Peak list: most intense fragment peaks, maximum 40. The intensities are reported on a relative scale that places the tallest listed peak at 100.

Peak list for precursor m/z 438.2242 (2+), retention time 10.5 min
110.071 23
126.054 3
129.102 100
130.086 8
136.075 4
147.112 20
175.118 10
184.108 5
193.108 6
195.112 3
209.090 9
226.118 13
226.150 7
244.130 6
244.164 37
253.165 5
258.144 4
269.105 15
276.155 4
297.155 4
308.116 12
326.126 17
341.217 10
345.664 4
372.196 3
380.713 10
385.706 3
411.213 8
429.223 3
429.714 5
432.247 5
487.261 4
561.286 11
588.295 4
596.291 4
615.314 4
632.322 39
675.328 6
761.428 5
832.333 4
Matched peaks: y1-H2O (129.10) | y1-NH3 (130.09) | y1 (147.11) | b2-H2O (226.12) | b2 (244.13) | y2 (244.16) | b3-H2O (297.16) | y7-NH3^2 (372.20) | y7^2 (380.71) | precursor-H2O^2 (429.22) | precursor-NH3^2 (429.71) | y4 (432.25) | y5 (561.29) | y6 (632.32)
Interpretation: DKAESTPK, 0.99
Modifications: none; Elemental formula: C36H62N10O15; Monoisotopic mass: 874.4396 Da; Matched intensity: 59%; Cleavages seen: 6 of 7; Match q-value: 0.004; Observed mass: 874.434 Da; Cleavage: one end was not made by the enzyme; Order not shown by the fragments: S5-T6

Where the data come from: Protein cleavage by trypsin. Mass spectrometer: Orbitrap Exploris 480. Fragmentation method: HCD.